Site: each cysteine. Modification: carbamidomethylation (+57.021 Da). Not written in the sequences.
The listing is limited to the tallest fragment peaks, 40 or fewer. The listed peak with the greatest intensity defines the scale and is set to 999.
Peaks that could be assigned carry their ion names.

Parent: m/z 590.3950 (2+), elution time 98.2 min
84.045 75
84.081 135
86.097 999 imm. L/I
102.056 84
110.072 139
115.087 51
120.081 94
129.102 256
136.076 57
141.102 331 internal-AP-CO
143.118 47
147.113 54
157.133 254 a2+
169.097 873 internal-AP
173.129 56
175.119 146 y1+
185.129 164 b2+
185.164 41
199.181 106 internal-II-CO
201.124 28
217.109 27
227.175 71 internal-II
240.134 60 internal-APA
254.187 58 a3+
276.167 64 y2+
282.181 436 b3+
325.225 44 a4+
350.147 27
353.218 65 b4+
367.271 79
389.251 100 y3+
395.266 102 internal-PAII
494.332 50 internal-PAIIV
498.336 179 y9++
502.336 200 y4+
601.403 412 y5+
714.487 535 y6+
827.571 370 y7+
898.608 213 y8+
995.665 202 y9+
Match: IAPAIIVLITR - 50% / LAPAIIVLITR - 50%
Mass alone cannot separate the I and L versions.
Precursor neutral mass: 1178.775 Da

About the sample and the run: The specimen is from Myxococcus xanthus DK 1622. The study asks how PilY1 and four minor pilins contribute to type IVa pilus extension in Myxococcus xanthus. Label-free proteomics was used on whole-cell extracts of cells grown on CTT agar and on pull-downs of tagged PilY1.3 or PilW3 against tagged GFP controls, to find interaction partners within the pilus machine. Experimental condition: strain: DK1622 derivative. Protease used: trypsin. Spectra were acquired on Q Exactive.